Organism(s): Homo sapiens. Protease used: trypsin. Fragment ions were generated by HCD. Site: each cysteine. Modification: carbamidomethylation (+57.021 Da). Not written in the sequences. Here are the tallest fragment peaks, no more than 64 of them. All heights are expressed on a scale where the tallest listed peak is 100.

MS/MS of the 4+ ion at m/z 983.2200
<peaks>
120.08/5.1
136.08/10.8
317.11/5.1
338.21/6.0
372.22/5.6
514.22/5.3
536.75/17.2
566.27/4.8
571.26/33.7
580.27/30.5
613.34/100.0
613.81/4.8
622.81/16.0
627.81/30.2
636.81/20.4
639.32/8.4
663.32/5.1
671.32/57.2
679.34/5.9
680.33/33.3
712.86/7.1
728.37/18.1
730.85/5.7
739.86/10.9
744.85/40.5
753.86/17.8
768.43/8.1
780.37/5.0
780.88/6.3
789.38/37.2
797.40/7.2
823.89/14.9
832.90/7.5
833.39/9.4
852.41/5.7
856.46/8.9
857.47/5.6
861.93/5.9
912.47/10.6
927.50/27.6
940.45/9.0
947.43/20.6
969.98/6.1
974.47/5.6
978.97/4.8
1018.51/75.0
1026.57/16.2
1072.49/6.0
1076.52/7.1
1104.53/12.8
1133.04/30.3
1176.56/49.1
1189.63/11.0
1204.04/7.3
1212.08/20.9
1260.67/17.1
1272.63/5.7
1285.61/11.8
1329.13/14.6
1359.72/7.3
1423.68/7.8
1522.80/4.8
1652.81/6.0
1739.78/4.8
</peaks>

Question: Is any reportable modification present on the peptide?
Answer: None.

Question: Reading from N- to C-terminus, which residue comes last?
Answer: Arginine (R)

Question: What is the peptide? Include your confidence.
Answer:
* QIIANHHMQSISFASGGDPDTAEYVAYVAKDPVNQR (90%)

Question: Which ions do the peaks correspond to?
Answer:
120.08,F immonium
136.08,Y immonium
317.11,internal SGGD
338.21,b3-NH3+
514.22,internal PDTAE
613.34,y5+
679.34,y18+++
728.37,y6+
797.40,b7-NH3+
856.46,y7+
861.93,b16++
912.47,y16++
927.50,y8+
969.98,y17++
978.97,precursor-NH3++++
1018.51,y18++
1026.57,y9+
1133.04,y21++
1176.56,y22++
1189.63,y10+
1212.08,y23++
1260.67,y11+
1285.61,y24++
1329.13,y25++
1359.72,y12+
1522.80,y13+

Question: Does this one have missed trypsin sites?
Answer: Cleavage did not occur after K30; the total is 1.